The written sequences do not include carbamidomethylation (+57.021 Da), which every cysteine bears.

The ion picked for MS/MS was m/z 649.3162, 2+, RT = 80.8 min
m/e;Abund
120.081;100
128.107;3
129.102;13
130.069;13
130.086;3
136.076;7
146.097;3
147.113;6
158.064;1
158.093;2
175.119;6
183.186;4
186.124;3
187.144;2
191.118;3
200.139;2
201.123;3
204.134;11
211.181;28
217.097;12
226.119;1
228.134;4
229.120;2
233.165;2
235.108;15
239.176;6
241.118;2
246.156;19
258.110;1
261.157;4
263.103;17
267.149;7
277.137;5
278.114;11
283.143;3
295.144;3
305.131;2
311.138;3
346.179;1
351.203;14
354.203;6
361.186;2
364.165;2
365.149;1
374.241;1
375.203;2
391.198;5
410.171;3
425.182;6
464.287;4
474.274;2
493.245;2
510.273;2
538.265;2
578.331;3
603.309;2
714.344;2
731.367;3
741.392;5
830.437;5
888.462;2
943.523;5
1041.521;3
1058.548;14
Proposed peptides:
- FDFFYNLFGK (near certain)
PTMs: none
Molecular formula: C67H84N12O15
Calculated monoisotopic mass: 1296.6179 Da
Share of listed intensity explained: 61%
Source protein: Uncharacterized protein (TDE_0688, Q73PV8)
Location: 356-365
Observed mass: 1296.618 Da
Residues the ladder does not order: F1-D2
Identified fragments:
| m/z | ion |
|---|---|
| 120.081 | immonium F |
| 263.103 | b2 |
| 235.108 | a2 |
| 351.203 | y3 |
| 129.102 | y1-H2O |
| 278.114 | internal-YN |
| 204.134 | y2 |
| 136.076 | immonium Y |
| 267.149 | internal-FF-CO |
| 425.182 | internal-FYN |
| 147.113 | y1 |
| 741.392 | y6 |
| 391.198 | internal-YNL |
| 261.157 | internal-LF |
| 464.287 | y4 |
| 228.134 | internal-NL |
| 130.086 | y1-NH3 |
| 410.171 | b3 |
| 578.331 | y5 |
| 283.143 | internal-FY-CO |
| 295.144 | internal-FF |
| 311.138 | internal-FY |
| 186.124 | y2-H2O |
| 200.139 | internal-NL-CO |
| 375.203 | internal-NLF |
| 888.462 | y7 |
| 233.165 | internal-LF-CO |
| 538.265 | internal-FYNL |

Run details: The material is from Treponema denticola ATCC 35405. enzyme=trypsin. Spectra were recorded on Q Exactive using HCD fragmentation.